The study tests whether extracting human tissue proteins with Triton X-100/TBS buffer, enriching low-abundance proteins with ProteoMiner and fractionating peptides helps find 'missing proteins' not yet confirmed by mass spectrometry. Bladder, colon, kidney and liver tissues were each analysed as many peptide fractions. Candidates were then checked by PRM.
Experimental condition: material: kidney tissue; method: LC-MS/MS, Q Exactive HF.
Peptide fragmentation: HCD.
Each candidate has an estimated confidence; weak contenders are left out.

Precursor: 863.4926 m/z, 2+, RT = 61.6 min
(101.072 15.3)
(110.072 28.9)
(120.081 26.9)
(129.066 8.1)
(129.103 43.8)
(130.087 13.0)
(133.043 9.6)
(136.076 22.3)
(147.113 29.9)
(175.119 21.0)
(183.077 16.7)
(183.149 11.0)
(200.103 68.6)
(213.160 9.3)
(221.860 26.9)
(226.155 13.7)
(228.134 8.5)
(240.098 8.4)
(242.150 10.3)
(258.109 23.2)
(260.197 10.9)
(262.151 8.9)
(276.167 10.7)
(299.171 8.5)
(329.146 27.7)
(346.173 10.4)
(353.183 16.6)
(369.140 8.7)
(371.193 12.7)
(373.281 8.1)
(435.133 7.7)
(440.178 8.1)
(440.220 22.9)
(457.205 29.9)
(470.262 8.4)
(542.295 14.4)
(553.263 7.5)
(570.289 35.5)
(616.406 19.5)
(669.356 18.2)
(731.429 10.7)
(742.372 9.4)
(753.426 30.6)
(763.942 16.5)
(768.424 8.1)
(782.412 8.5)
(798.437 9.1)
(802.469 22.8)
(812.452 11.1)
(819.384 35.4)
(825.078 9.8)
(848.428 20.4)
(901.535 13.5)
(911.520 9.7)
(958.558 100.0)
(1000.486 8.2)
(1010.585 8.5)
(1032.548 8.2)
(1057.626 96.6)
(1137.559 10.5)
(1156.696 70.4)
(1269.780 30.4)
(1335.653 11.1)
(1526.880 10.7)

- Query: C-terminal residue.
  Lysine, written K.

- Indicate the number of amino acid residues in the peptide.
  Residue count: 16.

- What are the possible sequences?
  AQEQLVVGVADKDLLK
Est. probability: 0.99

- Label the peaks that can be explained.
  101.07,immonium Q
129.10,y1-H2O
130.09,y1-NH3
147.11,y1
183.08,b2-NH3
200.10,b2
213.16,int. LV
228.13,int. GVA
240.10,int. QE-H2O
242.15,int. QL
258.11,int. QE
260.20,y2
329.15,b3
353.18,int. EQL-H2O
371.19,int. EQL
373.28,y3
440.18,b4-NH3
457.21,b4
470.26,int. EQLV
542.30,a5
553.26,b5-NH3
570.29,b5
616.41,y5
669.36,b6
731.43,y6
763.94,y14^2+
768.42,b7
802.47,y7
901.54,y8
958.56,y9
1057.63,y10
1156.70,y11
1269.78,y12
1526.88,y14